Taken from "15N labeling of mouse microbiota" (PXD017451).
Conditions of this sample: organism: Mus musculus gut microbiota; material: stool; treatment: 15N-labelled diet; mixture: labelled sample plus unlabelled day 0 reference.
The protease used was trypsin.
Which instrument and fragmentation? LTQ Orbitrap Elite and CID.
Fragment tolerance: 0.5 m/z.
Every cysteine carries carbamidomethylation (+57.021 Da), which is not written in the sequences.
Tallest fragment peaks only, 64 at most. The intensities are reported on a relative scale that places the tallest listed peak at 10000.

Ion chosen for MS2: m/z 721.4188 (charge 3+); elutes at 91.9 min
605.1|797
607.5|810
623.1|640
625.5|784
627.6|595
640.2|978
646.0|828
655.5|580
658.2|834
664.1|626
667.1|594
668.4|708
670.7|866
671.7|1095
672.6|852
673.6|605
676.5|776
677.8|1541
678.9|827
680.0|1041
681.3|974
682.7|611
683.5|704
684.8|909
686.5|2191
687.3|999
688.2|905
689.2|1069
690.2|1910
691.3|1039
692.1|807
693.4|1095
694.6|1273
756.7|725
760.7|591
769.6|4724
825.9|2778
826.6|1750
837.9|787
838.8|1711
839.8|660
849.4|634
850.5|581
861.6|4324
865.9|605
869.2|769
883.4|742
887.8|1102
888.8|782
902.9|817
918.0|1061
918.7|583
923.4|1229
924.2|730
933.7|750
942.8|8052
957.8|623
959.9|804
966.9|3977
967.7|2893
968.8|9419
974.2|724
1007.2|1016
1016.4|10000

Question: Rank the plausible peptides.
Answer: LITLAIPVNKPGRFESFFL, 99%

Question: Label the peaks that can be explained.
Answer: {"1016.4": "b_18++", "968.8": "y_17++", "942.8": "b_17++", "769.6": "y_13++", "861.6": "y_15++", "825.9": "y_14++ or b_15++", "671.7": "y_11++", "918.0": "y_16++", "625.5": "b_6", "869.2": "b_16++"}

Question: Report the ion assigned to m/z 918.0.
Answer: The annotation at m/z 918.0 is y_16++, which stands for the last 16 residues (LAIPVNKPGRFESFFL), charge 2+.

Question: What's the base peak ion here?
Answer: m/z 1016.4, ion b_18++, the first 18 residues (LITLAIPVNKPGRFESFF), charge 2+.

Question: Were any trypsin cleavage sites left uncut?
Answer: 1 (after R13).

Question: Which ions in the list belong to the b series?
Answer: b6, b16, b17 and b18.